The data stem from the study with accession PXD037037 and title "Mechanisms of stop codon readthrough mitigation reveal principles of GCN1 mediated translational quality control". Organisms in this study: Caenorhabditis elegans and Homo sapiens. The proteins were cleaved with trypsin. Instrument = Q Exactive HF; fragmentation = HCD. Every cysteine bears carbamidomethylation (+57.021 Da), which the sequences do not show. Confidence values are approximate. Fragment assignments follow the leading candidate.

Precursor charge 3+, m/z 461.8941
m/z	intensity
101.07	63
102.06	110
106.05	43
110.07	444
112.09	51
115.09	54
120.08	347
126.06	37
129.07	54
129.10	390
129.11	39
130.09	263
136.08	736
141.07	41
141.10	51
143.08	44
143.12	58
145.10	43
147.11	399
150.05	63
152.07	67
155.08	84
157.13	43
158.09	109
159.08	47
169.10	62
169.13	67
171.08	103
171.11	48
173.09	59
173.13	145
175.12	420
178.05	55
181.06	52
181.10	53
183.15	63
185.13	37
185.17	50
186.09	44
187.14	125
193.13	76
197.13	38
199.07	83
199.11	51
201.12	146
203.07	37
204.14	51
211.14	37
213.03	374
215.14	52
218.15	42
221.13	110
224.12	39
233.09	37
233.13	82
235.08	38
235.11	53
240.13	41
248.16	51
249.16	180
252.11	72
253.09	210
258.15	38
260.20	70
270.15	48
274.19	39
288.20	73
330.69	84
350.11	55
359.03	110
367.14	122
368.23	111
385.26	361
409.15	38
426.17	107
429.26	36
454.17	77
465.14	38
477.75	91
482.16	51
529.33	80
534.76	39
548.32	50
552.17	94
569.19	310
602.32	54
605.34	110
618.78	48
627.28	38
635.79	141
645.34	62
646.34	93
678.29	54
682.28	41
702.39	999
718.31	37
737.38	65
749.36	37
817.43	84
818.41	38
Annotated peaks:
y1	175.12
y2	288.20
y3	385.26
y3²⁺	193.13
y4	548.32
y5	605.34
y6	702.39
y7	817.43
y8²⁺	477.75
y9²⁺	534.76
y11²⁺	635.79
b2	201.12
b6	682.28
y1-NH3	158.09
y3-NH3	368.23
y11-NH3²⁺	627.28
a2	173.13
int DNH	367.14
int SDNH	454.17
int DNHD	482.16
Imm-H	110.07
Imm-R-NH3	112.09
Imm-R	129.11
Imm-Y	136.08
Top hit: ISDNHDPGYPIR (confident, 99%)
Molecular formula: C60H90N18O20; Matched intensity: 41%; Bonds covered: 11 of 11; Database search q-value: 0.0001; Neutral mass: 1382.660 Da; Order not fixed by the main ion series: none